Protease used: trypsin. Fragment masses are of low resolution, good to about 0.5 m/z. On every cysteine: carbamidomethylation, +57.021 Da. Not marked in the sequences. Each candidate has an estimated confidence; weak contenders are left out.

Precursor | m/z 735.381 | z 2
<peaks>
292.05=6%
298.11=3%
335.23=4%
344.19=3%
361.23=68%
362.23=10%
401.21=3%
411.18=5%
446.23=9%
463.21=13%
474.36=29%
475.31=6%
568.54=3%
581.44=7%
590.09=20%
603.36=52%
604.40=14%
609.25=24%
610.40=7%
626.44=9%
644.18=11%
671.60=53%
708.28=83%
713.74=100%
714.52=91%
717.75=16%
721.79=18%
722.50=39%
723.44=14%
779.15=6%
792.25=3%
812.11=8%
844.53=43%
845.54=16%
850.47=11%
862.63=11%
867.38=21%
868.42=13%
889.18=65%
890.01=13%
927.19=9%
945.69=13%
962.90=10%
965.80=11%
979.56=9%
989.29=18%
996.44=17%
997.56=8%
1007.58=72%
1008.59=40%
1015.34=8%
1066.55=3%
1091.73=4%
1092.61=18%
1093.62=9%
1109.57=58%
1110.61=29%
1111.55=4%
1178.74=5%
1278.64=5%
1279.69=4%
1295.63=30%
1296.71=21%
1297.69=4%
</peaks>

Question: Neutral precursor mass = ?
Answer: 1468.747 Da. Working: subtract the proton mass 1.00728 from the m/z, then multiply by 2.

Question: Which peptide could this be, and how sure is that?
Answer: {"GAYK[Carbamyl]YIQELWR": "high, 90%"}

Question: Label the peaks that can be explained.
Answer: 292.05 (b3), 344.19 (y2-NH3), 361.23 (y2), 362.23 (y2+i), 446.23 (b4-NH3), 463.21 (b4), 474.36 (y3), 475.31 (y3+i), 590.09 (y8²⁺), 603.36 (y4), 604.40 (y4+i), 609.25 (b5-NH3), 610.40 (b5-NH3+i), 626.44 (b5), 671.60 (y9²⁺), 844.53 (y6), 845.54 (y6+i), 850.47 (b7-NH3), 867.38 (b7), 868.42 (b7+i), 979.56 (b8-NH3), 996.44 (b8), 997.56 (b8+i), 1007.58 (y7), 1008.59 (y7+i), 1092.61 (b9-NH3), 1093.62 (b9-NH3+i), 1109.57 (b9), 1110.61 (b9+i), 1178.74 (y8), 1278.64 (b10-NH3), 1279.69 (b10-NH3+i), 1295.63 (b10), 1296.71 (b10+i)

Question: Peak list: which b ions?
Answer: b3, b4, b5, b7, b8, b9 and b10.